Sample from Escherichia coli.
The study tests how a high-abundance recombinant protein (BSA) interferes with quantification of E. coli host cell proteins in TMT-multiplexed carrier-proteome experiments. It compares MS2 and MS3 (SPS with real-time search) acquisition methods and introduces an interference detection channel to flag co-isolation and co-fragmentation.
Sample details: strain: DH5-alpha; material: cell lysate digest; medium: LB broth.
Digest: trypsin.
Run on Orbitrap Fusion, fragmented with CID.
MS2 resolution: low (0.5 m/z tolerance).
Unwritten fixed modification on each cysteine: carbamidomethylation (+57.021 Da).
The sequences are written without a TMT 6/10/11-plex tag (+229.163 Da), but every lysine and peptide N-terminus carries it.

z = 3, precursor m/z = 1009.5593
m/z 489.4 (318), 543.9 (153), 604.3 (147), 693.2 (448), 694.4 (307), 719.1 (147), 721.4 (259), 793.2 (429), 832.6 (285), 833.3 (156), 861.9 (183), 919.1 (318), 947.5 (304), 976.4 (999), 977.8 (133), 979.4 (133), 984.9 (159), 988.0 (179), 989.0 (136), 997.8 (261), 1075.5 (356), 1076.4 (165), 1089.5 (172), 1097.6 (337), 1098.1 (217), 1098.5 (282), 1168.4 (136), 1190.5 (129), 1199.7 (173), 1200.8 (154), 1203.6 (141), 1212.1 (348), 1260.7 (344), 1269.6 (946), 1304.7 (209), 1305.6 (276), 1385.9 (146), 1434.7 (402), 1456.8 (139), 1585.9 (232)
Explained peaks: 976.4 is b14^2 | 1269.6 is b20^2 | 693.2 is b9^2 | 793.2 is b11^2 | 1075.5 is y8 | 1212.1 is b19^2 | 1260.7 is b20-18^2 | 489.4 is y2 | 919.1 is b13^2 | 947.5 is y6 | 832.6 is y5 | 721.4 is y11^2 | 1585.9 is b11 | 1098.1 is b17^2 | 1304.7 is y10 | 861.9 is b12^2 | 1199.7 is b7 | 1089.5 is b17-17^2 or b17-18^2 | 1076.4 is y8 13C | 1200.8 is b7 13C | 543.9 is b6^2 | 604.3 is y3 | 1385.9 is b9 | 1203.6 is b19-17^2 or b19-18^2 | 1456.8 is b10 | 1190.5 is y9
Proposed sequence: KVLESAIAN[Deamidated]AEHNDGADIDDLK (0.95)
Elemental formula: C122[13C]12H219N30[15N]3O45
Matched intensity: 72%
Bonds covered: 12 of 21
Source protein: Large ribosomal subunit protein uL22 (rplV, P61177)
Residues whose order the peaks leave open: K1-A6, A8-N9, G15-A16, I18-D19, L21-K22